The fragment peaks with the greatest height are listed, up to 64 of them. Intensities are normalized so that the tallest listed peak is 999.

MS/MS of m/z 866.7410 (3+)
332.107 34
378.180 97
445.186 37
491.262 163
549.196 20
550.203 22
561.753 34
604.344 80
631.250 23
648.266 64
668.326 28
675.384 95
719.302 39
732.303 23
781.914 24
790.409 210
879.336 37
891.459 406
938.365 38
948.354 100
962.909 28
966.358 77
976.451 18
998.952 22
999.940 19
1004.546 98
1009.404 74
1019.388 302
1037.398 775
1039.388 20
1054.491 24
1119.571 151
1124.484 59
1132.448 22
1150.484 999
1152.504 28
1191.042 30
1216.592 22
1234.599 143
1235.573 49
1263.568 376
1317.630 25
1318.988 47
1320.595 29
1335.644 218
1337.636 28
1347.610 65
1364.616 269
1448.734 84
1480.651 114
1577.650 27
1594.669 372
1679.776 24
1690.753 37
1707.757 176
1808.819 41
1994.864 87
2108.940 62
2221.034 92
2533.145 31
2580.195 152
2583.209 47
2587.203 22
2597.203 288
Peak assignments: y3 +C(+57.02)AK (378.180) | y4 +L (491.262) | y5 +I (604.344) | y6 +A (675.384) | y7 +D (790.409) | y8 +T (891.459) | y9 +L (1004.546) | y10 +D (1119.571) | y11 +D (1234.599) | y12 +T (1335.644) | y12++ (668.326) | y13 +I (1448.734) | b4 (549.196) | b5 +V (648.266) | b6 +A (719.302) | b7 +C(+57.02) (879.336) | b8 +S (966.358) | b9 +A (1037.398) | b10 +L (1150.484) | b11 +I (1263.568) | b12 +T (1364.616) | b14 +DD (1594.669) | b15 +L (1707.757) | b16 +T (1808.819) | b18 +DA (1994.864) | b19++ +I (1054.491) | b20 +L (2221.034) | b21++ +C(+57.02) (1191.042) | y11-H2O (1216.592) | y12-H2O (1317.630) | b8-H2O (948.354) | b9-H2O (1019.388) | b14-NH3 (1577.650) | a8 (938.365) | a9 (1009.404) | a11 (1235.573) | internal-TDD (332.107)
Peptide call: NHC(+57.02)HVAC(+57.02)SALITDDLTDAILC(+57.02)AK
Reliability: 0.99
Mods: carbamidomethylation on C3, carbamidomethylation on C7 and carbamidomethylation on C21; Molecular formula: C107H176N32O37S3; Monoisotopic mass: 2597.2036 Da; Precursor mass error: -0.9 ppm; From protein: Lysozyme-like protein 1 (Lyzl1, Q9CPX3); Residues: 92-114; Organism: Mus musculus

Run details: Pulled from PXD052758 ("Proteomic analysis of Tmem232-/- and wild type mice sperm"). Sample source (organism): Mus musculus. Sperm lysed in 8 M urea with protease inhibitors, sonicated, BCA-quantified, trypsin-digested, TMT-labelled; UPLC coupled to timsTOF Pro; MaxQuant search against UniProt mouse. Digestion enzyme: trypsin. Spectrometer: timsTOF Pro. The software merged each recognised isotope cluster into one peak at charge 1.